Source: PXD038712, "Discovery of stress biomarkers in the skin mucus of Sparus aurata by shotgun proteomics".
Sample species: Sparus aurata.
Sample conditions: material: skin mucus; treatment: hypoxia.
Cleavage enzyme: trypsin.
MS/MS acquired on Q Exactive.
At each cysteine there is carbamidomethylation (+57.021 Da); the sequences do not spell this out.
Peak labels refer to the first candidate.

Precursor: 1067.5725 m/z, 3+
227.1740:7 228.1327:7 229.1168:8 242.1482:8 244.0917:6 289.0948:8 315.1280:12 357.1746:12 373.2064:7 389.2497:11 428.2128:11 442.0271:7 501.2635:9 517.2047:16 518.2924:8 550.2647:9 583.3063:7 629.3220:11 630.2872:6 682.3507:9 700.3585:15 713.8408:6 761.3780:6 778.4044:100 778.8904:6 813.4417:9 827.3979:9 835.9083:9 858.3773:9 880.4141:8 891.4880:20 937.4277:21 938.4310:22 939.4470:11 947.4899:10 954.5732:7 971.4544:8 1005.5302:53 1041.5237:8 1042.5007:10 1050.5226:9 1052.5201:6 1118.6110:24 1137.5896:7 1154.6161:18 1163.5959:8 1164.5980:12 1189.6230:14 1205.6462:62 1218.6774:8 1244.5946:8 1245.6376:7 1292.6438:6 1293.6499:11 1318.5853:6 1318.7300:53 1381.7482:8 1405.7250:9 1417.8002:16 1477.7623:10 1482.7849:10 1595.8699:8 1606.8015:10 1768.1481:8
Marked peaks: int. LN at 228.1327 | int. LD at 229.1168 | int. QL at 242.1482 | int. CQ at 289.0948 | int. QLD at 357.1746 | y3 at 389.2497 | b5 at 501.2635 | int. CQLD at 517.2047 | y4 at 518.2924 | b6 at 629.3220 | b7-H2O at 682.3507 | b7 at 700.3585 | y6-NH3 at 761.3780 | y6 at 778.4044 | b8 at 813.4417 | y7 at 891.4880 | y8 at 1005.5302 | b10 at 1041.5237 | y9 at 1118.6110 | b11 at 1154.6161 | y10 at 1205.6462 | y11 at 1318.7300 | y12 at 1417.8002
Assignment: TLSQAQALNNLCQLDLVISLNIPYETLR
Chance of being right: 99%
Other possibilities: -
Elemental formula: C140H234N38O45S | Mass error: +1.4 ppm | Share of listed intensity explained: 57% | Bonds covered: 15 of 27 | Taxon: Sparus aurata | Order not shown by the fragments: T1-A5, C12-L16, P23-Y24, T26-R28